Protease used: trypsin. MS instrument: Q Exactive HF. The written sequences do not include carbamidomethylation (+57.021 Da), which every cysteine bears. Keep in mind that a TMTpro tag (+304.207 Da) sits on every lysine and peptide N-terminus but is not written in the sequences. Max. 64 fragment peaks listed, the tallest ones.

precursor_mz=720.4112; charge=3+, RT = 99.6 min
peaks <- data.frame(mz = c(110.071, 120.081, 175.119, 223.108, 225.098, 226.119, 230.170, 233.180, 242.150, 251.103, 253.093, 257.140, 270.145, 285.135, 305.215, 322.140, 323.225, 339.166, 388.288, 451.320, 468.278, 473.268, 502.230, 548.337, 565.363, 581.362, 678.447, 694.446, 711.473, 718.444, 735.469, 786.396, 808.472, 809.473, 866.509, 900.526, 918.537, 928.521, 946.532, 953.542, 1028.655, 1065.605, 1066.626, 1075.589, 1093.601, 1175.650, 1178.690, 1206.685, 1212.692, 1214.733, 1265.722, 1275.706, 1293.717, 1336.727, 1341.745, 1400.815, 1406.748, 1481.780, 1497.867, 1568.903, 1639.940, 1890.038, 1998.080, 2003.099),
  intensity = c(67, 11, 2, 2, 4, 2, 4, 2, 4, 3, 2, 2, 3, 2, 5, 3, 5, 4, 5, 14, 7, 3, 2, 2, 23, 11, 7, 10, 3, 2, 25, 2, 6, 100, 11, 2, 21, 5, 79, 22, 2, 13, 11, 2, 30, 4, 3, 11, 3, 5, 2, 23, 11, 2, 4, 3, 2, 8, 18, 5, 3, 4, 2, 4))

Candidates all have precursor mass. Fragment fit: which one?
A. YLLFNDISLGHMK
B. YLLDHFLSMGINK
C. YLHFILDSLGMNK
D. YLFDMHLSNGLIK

B: YLLDHFLSMGINK. Matched b and y ions stand at 4 for A, 16 for B, 8 for C and 3 for D.

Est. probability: 99%
Labelled peaks: y1 (451.320) | y2 (565.363) | y3 (678.447) | y4 (735.469) | y5 (866.509) | y6 (953.542) | y7 (1066.626) | b1 (468.278) | b2 (581.362) | b3 (694.446) | b4 (809.473) | b5 (946.532) | b6 (1093.601) | b7 (1206.685) | b8 (1293.717) | b10 (1481.780) | y2-NH3 (548.337) | y4-NH3 (718.444) | b5-H2O (928.521) | b6-H2O (1075.589) | b8-H2O (1275.706) | b9-H2O (1406.748) | a5 (918.537) | a6 (1065.605) | a7 (1178.690) | a8 (1265.722) | internal-DH-CO (225.098) | internal-DH (253.093) | internal-HF-CO (257.140) | internal-HF (285.135) | H immonium (110.071) | F immonium (120.081) | intact tag (305.215)